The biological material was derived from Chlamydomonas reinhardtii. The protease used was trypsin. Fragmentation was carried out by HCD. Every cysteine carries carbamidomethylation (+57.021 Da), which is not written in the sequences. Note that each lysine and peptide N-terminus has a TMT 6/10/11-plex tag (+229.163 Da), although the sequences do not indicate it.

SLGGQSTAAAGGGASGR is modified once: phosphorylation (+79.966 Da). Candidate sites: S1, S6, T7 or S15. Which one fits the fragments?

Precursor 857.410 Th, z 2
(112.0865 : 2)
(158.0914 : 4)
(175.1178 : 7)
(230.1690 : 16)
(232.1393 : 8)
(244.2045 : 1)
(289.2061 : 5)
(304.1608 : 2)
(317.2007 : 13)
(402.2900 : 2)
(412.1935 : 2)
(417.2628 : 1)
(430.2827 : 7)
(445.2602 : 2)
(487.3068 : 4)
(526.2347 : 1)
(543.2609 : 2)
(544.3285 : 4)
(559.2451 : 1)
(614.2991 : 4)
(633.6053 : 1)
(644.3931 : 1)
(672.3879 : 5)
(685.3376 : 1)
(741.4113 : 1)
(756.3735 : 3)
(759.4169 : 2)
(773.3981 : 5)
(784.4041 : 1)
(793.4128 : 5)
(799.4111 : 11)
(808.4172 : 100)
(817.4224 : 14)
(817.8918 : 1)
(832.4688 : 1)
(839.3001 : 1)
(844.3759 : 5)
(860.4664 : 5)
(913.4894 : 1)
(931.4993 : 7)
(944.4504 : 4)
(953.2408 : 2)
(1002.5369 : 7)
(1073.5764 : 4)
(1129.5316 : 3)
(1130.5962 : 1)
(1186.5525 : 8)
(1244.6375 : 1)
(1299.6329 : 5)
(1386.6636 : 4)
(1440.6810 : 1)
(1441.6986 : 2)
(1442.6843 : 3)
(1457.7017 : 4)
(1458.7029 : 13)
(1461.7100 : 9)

Modification site S15, peptide SLGGQSTAAAGGGAS[+79.9663]GR. Evidence: b7 at 860.4664, b8 at 931.4993 and b9 at 1002.5369. Fits S15. Does not fit T7. S15 fits b7 at 860.4664, b8 at 931.4993 and b9 at 1002.5369; the alternative, S6, fails to. The assignment to S15 agrees with b1 at 317.2007, b8 at 931.4993 and b9 at 1002.5369, while the assignment to S1 does not.

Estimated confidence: 99%
Annotation: 112.0865 = immonium R-NH3 | 158.0914 = y1-NH3 | 175.1178 = y1 | 230.1690 = tag ion | 232.1393 = y2 | 289.2061 = a1 | 317.2007 = b1 | 402.2900 = a2 | 430.2827 = b2 | 487.3068 = b3 | 543.2609 = y7-H3PO4 | 544.3285 = b4 | 614.2991 = y8-H3PO4 | 644.3931 = a5 | 672.3879 = b5 | 685.3376 = y9-H3PO4 | 741.4113 = b6-H2O | 756.3735 = y10-H3PO4 | 759.4169 = b6 | 808.4172 = precursor-H3PO4^2 | 832.4688 = a7 | 860.4664 = b7 | 913.4894 = b8-H2O | 931.4993 = b8 | 944.4504 = y12-H3PO4 | 1002.5369 = b9 | 1073.5764 = b10 | 1129.5316 = y14-H3PO4 | 1130.5962 = b11 | 1186.5525 = y15-H3PO4 | 1244.6375 = b13 | 1299.6329 = y16-H3PO4